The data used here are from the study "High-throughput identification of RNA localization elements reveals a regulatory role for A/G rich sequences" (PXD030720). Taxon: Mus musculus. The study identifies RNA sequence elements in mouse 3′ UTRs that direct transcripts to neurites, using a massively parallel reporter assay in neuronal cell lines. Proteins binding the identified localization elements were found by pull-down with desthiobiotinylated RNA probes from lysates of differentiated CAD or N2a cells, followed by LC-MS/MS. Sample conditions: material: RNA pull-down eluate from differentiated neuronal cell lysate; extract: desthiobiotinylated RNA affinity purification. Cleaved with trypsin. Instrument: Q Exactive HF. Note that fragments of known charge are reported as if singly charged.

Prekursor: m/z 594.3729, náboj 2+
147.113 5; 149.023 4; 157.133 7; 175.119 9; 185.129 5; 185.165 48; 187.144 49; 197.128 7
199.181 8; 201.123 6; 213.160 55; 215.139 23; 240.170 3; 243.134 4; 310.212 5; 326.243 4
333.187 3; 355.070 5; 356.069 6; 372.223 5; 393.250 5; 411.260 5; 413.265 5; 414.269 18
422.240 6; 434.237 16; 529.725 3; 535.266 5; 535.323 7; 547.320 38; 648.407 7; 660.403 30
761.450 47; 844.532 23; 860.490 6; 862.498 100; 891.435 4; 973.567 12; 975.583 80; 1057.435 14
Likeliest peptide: VLITTLITASR - 99%
Formula: C53H98N14O16
Precursor mass error: +2.3 ppm
Share of listed intensity explained: 74%
Bond coverage: 8 of 10
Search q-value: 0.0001
Protein match: Putative helicase MOV-10 (Mov10, P23249)
Position in protein: 619-629
Neutral mass: 1186.731 Da
Peak assignments:
y1 175.119
a2 185.165
int IT-CO 187.144
int IT-H2O 197.128
b2 213.160
int IT 215.139
b3 326.243
y3 333.187
y7-H2O^2 372.223
y4 434.237
y5 547.320
y6 660.403
y7 761.450
y8 862.498
y9 975.583